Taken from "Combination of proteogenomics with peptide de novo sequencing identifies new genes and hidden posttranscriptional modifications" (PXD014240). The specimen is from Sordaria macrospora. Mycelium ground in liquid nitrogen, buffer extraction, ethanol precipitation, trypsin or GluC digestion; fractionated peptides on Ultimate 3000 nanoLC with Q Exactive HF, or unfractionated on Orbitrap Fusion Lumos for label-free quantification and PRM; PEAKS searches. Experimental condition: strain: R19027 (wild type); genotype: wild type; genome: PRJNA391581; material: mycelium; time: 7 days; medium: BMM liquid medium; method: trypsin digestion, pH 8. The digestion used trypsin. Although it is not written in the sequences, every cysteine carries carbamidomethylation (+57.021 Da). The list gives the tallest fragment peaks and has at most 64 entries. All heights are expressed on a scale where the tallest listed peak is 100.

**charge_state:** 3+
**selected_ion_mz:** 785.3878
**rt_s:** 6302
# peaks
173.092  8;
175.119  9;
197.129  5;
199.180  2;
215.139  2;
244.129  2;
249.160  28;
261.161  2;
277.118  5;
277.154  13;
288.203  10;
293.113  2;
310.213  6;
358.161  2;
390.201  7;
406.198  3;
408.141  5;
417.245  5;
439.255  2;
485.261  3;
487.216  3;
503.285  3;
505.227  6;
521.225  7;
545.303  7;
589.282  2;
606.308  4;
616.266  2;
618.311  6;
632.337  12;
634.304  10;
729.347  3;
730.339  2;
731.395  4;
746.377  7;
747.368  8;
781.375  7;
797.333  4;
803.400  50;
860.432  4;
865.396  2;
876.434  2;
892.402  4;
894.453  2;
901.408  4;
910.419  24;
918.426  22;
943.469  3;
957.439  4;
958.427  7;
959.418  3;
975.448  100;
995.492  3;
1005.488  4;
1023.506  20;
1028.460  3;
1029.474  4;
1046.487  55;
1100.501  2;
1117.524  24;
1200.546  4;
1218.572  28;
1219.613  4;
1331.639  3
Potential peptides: {"LYEDLFELITAAGDGNSQELR": "99%"}
Calculated mass: 2353.1438 Da | Precursor error: -0.9 ppm | From protein: Nucleoporin NUP120 (SMACR_04276, A0A8S8ZYE1) | Protein positions: 646-666 | Taxon: Sordaria macrospora | Precursor neutral mass: 2353.142 Da
Labelled peaks:
- 975.448: y9+
- 1046.487: y10+
- 803.400: y7+
- 1218.572: y12+
- 249.160: a2+
- 1117.524: y11+
- 910.419: b7+
- 918.426: y8+
- 1023.506: b8+
- 277.154: b2+
- 632.337: y5+
- 634.304: b5+
- 288.203: y2+
- 175.119: y1+
- 173.092: int. TA
- 781.375: b6+
- 521.225: b4+
- 958.427: y9-NH3+
- 390.201: int. LFE
- 746.377: y6+
- 545.303: y4+
- 505.227: int. EDLF
- 197.129: int. IT-H2O
- 408.141: int. YED
- 277.118: int. FE
- 417.245: y3+
- 1219.613: b10-H2O+
- 1200.546: y12-H2O+
- 892.402: b7-H2O+
- 1005.488: b8-H2O+
- 901.408: y8-NH3+
- 957.439: y9-H2O+
- 606.308: a5+
- 503.285: int. LFEL
- 406.198: b3+
- 729.347: y6-NH3+
- 1331.639: y13+
- 1100.501: y11-NH3+
- 358.161: int. EDL
- 293.113: int. YE
- 261.161: int. LF
- 215.139: int. IT
- 244.129: int. TAA